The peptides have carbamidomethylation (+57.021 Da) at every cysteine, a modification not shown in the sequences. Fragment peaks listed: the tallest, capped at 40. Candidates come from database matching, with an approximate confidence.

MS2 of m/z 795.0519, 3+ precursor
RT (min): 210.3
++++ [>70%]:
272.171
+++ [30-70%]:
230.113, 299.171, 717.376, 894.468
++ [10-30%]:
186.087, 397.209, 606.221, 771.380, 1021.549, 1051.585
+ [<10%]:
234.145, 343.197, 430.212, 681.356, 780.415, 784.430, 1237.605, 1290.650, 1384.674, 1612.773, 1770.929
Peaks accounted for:
234.145: y(2)
397.209: y(3)
681.356: y(6)
894.468: y(8)
1237.605: y(11)
1384.674: y(12)
1612.773: y(14)
186.087: b(2)
299.171: b(3)
430.212: b(4)
771.380: b(7)
606.221: internal PMFDD
Top candidate: NAIMVNQPMFDDIVNNGLYSK
Chance of being right: 0.99
Calculated monoisotopic mass: 2382.1348 Da; Mass error: -0.4 ppm; From protein: Cytochrome C (PP_1659, Q88MB5); Protein positions: 159-179; Order taken from the database: N1-A2, V5-Q7, P8-M9, D11-I13, V14-N15, N16-L18, S20-K21

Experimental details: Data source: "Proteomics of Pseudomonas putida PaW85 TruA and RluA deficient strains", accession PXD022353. The sample was obtained from Pseudomonas putida KT2440. Experimental condition: strain: PaW85 (KT2440 isogenic); material: whole cells; genotype: wild type; medium: M9 glucose + casamino acids; time: mid-log phase. Digested with trypsin. Instrument for these spectra: LTQ Orbitrap XL.